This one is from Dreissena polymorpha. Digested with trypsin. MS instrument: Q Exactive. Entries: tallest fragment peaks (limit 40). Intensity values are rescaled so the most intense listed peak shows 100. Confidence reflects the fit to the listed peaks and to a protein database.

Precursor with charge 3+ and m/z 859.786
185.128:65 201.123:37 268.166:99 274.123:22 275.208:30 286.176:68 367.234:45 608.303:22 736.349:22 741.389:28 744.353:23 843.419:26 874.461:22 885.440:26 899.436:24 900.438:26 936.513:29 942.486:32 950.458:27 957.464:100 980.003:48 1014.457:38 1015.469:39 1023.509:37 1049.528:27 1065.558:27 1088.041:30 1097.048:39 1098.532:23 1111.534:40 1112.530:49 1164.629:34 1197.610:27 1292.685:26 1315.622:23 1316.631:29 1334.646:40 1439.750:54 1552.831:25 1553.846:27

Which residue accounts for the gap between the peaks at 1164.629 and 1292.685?
The distance between the peaks is 128.056, which fits the residue mass of glutamine (Q), 128.059.

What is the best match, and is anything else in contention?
{"AITVFSPDGHLFQVEYAQEAVKK": "very high, 99%"}

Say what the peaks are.
- 185.128: b2
- 201.123: internal-TV
- 268.166: b3-H2O
- 275.208: y2
- 286.176: b3
- 367.234: b4-H2O
- 936.513: y8
- 980.003: y17^2
- 1023.509: y18^2
- 1065.558: y9
- 1088.041: y19-H2O^2
- 1097.048: y19^2
- 1164.629: y10
- 1292.685: y11
- 1439.750: y12
- 1552.831: y13
- 1553.846: y13+i

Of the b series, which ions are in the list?
b2 and b3.

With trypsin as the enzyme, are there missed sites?
Uncut after K22; total 1.

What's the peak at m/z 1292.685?
m/z 1292.685 corresponds to y11, i.e. the last 11 residues (QVEYAQEAVKK), charge 1+.